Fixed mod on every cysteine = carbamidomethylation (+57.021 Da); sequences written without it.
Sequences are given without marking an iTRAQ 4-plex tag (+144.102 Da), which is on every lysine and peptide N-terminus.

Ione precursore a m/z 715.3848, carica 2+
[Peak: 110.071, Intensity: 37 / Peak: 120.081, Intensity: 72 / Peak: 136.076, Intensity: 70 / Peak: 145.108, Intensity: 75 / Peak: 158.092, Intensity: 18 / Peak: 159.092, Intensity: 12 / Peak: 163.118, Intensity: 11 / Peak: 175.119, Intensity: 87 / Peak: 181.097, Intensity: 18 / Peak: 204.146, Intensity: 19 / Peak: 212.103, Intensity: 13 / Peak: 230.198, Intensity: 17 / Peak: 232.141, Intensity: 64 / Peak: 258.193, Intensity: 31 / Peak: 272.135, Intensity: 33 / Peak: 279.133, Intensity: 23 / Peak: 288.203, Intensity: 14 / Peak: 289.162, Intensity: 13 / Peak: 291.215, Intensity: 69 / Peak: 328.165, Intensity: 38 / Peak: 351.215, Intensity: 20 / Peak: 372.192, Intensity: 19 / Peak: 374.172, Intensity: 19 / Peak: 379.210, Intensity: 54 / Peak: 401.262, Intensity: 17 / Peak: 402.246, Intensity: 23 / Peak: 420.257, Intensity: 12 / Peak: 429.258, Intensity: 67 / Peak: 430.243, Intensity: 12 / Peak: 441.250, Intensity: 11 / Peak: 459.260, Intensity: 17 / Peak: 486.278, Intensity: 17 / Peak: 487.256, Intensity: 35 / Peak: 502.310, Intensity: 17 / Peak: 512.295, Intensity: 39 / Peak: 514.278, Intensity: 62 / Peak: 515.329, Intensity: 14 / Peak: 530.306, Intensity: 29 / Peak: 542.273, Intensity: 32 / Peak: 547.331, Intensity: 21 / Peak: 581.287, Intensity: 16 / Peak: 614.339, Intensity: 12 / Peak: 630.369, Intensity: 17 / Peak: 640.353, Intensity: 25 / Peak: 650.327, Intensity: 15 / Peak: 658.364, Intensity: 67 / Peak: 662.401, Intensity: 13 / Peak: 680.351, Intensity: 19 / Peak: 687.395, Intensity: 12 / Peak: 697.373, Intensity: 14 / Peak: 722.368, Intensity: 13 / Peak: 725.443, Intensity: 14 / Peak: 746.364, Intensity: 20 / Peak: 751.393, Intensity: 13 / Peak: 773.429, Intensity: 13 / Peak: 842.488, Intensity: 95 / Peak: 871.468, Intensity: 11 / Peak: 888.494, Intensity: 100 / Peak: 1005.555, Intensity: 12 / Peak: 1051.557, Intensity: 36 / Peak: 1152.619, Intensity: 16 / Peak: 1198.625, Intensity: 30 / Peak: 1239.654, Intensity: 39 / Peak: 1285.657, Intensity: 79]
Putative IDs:
1) SFYPT[Formyl]FLINR | strong, 85%
2) something unlisted | very weak, 15%
Molecular formula: C66[13C]3H100N15[15N]O17
Calculated mass: 1428.7523 Da
Backbone bonds with an ion: 8 of 9
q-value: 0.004
Source protein: Flavin-containing monooxygenase (Gm4846, B2RWH8)
Protein positions: 246-255
Neutral mass: 1428.755 Da
Annotated peaks: y1 +R at 175.12; y2 +N at 289.16; y3 +I at 402.25; y4 +L at 515.33; y5 +F at 662.40; y7 +PT[Formyl] at 888.49; y8 +Y at 1051.56; y9 +F at 1198.63; b1 +S at 232.14; b2 +F at 379.21; b3 +Y at 542.27; y1-NH3 at 158.09; y2-NH3 at 272.14; y6-H2O at 773.43; y7-NH3 at 871.47; a1 at 204.15; a2 at 351.22; a3 at 514.28; internal-PT[Formyl]F at 374.17; internal-PT[Formyl]FL at 487.26; imm. F at 120.08; imm. Y at 136.08; cleaved tag at 145.11

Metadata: The sample under study is from Mus musculus. Conditions of this sample: material: sperm; itraq mix: Cmtm4 knockout and wild type. The digest was prepared with trypsin. Measurements were performed with Q Exactive as the instrument.